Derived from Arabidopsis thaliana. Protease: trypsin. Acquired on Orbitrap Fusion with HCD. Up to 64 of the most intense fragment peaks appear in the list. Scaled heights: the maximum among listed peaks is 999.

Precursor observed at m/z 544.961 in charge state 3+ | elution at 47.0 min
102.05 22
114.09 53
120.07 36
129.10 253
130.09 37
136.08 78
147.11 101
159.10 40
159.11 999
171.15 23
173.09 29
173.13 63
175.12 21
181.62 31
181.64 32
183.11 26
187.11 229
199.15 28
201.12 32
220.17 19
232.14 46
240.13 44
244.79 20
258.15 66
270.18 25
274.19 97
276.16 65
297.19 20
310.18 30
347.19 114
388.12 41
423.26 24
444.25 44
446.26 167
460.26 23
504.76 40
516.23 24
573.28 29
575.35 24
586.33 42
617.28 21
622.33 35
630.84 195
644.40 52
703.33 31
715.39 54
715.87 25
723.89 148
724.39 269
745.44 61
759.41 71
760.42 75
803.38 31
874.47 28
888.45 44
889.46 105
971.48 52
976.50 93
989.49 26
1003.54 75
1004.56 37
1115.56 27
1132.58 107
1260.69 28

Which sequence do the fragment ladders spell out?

Converting the precursor at m/z 544.961 (3+) to neutral mass gives 1631.861 Da.

Stepping through the y ions from the C-terminus, beginning from water plus a proton (19.018):
y1 147.11: +128.09 = K
y2 276.16: +129.05 = E
y3 347.19: +71.03 = A
y4 446.26: +99.07 = V
y6 644.40: +198.14 = perhaps V + V
y7 745.44: +101.04 = T
y9 1003.54: +258.10 = perhaps E + E
y10 1132.58: +129.04 = E
y11 1260.69: +128.11 = K
End of the y ladder to MH+: 372.18 = perhaps W + W

Start at 1.007 (a proton) and follow the b series from the N-terminus:
b2 187.11: +186.10 = possibly S + V (order not shown)
b ion 989.49: +802.38 = an open gap

The complement of y 1260.69 lies 186.08 from b 187.11: possibly W, or A + D, or E + G (order not shown)

Reading, N- to C-terminus: [186.10 Da][186.08 Da]KE[258.10 Da]T[198.14 Da]VAEK (unresolved stretches are given as masses).

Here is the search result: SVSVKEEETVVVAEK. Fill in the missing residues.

Gap 186.10 -> SV (186.100)
Gap 186.08 -> SV (186.100)
Gap 258.10 -> EE (258.085)
Gap 198.14 -> VV (198.137)
Calculated mass 1631.862 Da; observed 1631.861 Da.

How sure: very strong, 99%
Annotation:
m/z 102.05: immonium E
m/z 129.10: y1-H2O
m/z 130.09: y1-NH3
m/z 147.11: y1
m/z 159.11: a2
m/z 171.15: internal VV-CO
m/z 173.13: internal TV-CO
m/z 183.11: internal TV-H2O
m/z 187.11: b2
m/z 199.15: internal VV
m/z 201.12: internal TV
m/z 258.15: y2-H2O
m/z 270.18: internal VVA
m/z 276.16: y2
m/z 347.19: y3
m/z 444.25: internal SVKE
m/z 446.26: y4
m/z 516.23: internal KEEE
m/z 622.33: y11-NH3++
m/z 630.84: y11++
m/z 644.40: y6
m/z 723.89: y13++
m/z 745.44: y7
m/z 971.48: b9-H2O
m/z 989.49: b9
m/z 1003.54: y9
m/z 1115.56: y10-NH3
m/z 1132.58: y10
m/z 1260.69: y11